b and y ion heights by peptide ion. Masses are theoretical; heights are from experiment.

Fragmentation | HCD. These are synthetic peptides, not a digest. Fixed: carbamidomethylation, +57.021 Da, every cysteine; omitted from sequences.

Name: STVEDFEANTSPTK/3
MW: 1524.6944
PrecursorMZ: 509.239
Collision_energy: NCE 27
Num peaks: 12
189.087 538 b2
345.213 204 y3
417.198 130 b4
432.245 202 y4
532.225 428 b5
533.293 307 y5
647.336 726 y6
679.293 269 b6
718.373 999 y7
808.336 228 b7
847.416 118 y8
1109.511 168 y10

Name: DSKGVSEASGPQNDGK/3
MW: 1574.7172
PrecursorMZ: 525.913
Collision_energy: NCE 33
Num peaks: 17
147.113 294 y1
204.134 389 y2
319.161 76 y3
329.661 908 y6^2+
352.167 103 b7^2+
358.172 503 y7^2+
401.688 108 y8^2+
433.204 309 y4
487.251 260 b5
561.263 144 y5
574.283 245 b6
658.315 999 y6
687.336 104 y14^2+
703.326 590 b7
715.337 740 y7
774.363 245 b8
802.369 599 y8

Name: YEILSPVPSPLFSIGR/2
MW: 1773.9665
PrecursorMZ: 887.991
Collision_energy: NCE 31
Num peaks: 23
175.119 16 y1
232.140 26 y2
293.113 840 b2
345.224 12 y3
406.197 393 b3
432.257 44 y4
487.277 74 y9^2+
519.281 40 b4
536.811 4 y10^2+
579.325 34 y5
585.338 12 y11^2+
606.313 45 b5
628.854 17 y12^2+
703.366 16 b6
789.462 82 y7
802.435 17 b7
876.494 30 y8
973.547 714 y9
1072.615 58 y10
1169.668 999 y11
1256.700 415 y12
1369.784 112 y13
1482.868 6 y14

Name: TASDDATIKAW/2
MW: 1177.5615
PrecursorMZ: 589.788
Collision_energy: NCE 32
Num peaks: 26
173.092 999 b2
205.097 281 y1
260.124 122 b3
276.134 233 y2
309.684 2 y5^2+
375.151 67 b4
402.716 3 y7^2+
404.229 689 y3
452.225 7 b9^2+
460.230 3 y8^2+
487.743 7 b10^2+
490.178 195 b5
503.746 11 y9^2+
517.313 206 y4
539.264 11 y10^2+
561.215 36 b6
618.361 232 y5
662.263 23 b7
689.398 156 y6
775.347 14 b8
804.425 154 y7
903.442 8 b9
919.452 112 y8
974.479 66 b10
1006.484 388 y9
1077.521 36 y10

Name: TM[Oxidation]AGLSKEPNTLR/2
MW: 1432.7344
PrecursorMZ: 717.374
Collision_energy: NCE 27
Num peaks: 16
175.119 279 y1
249.090 467 b2
320.127 206 b3
377.149 170 b4
490.233 253 b5
557.814 295 y10^2+
593.333 874 y11^2+
600.346 915 y5
666.851 135 y12^2+
729.389 635 y6
834.403 311 b8
857.484 406 y7
944.516 999 y8
1057.600 304 y9
1114.621 339 y10
1185.659 523 y11

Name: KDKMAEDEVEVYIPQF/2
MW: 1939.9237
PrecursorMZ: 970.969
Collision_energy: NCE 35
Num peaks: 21
166.086 28 y1
244.129 62 b2
294.145 191 y2
372.224 41 b3
391.198 999 y3
474.211 16 b8^2+
503.265 31 b4
504.282 50 y4
523.745 21 b9^2+
574.302 53 b5
588.266 55 b10^2+
637.800 30 b11^2+
703.344 57 b6
719.332 12 b12^2+
818.371 69 b7
947.414 67 b8
1046.482 105 b9
1175.525 108 b10
1274.593 108 b11
1437.657 62 b12
1550.741 35 b13

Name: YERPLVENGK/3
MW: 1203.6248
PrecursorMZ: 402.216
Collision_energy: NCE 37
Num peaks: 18
147.113 475 y1
204.134 999 y2
225.111 135 b3^2+
273.637 27 b4^2+
293.113 77 b2
318.177 492 y3
330.179 24 b5^2+
378.716 28 y7^2+
447.220 345 y4
449.214 497 b3
456.767 136 y8^2+
501.256 17 b8^2+
521.288 200 y9^2+
546.288 273 y5
659.351 480 b5
756.425 90 y7
758.420 79 b6
887.462 31 b7

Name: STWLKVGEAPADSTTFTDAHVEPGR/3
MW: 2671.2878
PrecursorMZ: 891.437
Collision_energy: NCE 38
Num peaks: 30
175.119 159 y1
189.087 78 b2
232.140 26 y2
329.193 999 y3
347.685 87 y6^2+
375.166 349 b3
383.204 40 y7^2+
440.717 22 y8^2+
458.236 320 y4
488.250 136 b4
491.241 27 y9^2+
557.304 259 y5
564.775 26 y10^2+
615.299 24 y11^2+
694.363 198 y6
715.414 143 b6
765.400 461 y7
772.435 38 b7
802.371 23 y15^2+
850.897 40 y16^2+
880.427 159 y8
972.515 81 b9
981.475 231 y9
1128.543 159 y10
1229.591 134 y11
1330.639 77 y12
1417.671 87 y13
1532.698 36 y14
1603.735 41 y15
1700.787 45 y16